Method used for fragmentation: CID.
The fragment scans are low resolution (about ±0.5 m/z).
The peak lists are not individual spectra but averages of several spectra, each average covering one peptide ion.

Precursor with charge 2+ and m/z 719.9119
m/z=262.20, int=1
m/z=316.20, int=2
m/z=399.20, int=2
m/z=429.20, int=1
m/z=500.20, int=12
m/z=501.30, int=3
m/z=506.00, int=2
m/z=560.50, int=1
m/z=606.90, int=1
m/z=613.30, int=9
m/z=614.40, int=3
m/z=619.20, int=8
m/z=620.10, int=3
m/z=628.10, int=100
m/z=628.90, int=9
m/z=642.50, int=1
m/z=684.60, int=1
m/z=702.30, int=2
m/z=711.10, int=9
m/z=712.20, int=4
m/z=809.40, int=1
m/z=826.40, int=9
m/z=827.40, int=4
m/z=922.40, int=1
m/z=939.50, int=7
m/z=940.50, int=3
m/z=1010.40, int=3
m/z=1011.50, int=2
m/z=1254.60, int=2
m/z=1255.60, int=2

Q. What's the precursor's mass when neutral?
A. In daltons, 1437.809, from (m/z − 1.00728) × 2.

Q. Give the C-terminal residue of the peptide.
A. R, arginine.

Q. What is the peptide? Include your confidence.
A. ALPFAINVLTHSR
Confidence: high, 99%

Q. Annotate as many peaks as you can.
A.
399.20 → y3
1010.40 → y9
1254.60 → y11
628.10 → y11++
429.20 → b4
500.20 → y4 or b5
613.30 → y5 or b6
826.40 → y7 or b8
711.10 → precursor-H2O++
1011.50 → y9 iso1
1255.60 → y11 iso1

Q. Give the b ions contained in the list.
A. b4.

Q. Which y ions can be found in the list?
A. y3, y9 and y11.

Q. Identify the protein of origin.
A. Lysophospholipase L2 (pldB, P07000), residues 203 to 215.